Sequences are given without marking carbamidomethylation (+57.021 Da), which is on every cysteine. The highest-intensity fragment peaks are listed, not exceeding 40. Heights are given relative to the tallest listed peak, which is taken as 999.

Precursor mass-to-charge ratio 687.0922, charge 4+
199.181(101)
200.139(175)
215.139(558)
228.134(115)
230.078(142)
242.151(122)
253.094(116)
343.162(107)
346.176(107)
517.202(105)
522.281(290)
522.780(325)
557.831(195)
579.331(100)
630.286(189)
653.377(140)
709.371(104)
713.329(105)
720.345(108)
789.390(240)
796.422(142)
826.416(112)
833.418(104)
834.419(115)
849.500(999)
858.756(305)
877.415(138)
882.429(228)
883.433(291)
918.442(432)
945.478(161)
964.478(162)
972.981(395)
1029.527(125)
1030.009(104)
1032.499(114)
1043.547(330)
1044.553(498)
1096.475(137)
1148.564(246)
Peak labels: {"internal TYDH": 517.202, "y9²⁺": 557.831, "y5": 653.377, "y12²⁺": 709.371, "y13²⁺": 789.390, "y7": 849.500, "y22³⁺": 858.756, "y23³⁺": 882.429, "y17-NH3²⁺": 964.478, "y17²⁺": 972.981, "y18²⁺": 1029.527}
Best candidate: VATYDHIGPNVCMGDHKPVFLAFR with an M+1 precursor
Confidence in the match: 80%
Not ruled out: another sequence or form, probability 20%
Precursor neutral mass: 2744.340 Da (M+1 peak)

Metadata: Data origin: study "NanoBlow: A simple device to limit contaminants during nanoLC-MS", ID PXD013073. Sampled organism(s): Mus musculus. Experimental condition: material: brain tryptic digest; dose: 100 ng peptide injected. Protease: trypsin. The spectra come from Q Exactive, and fragmentation was by HCD.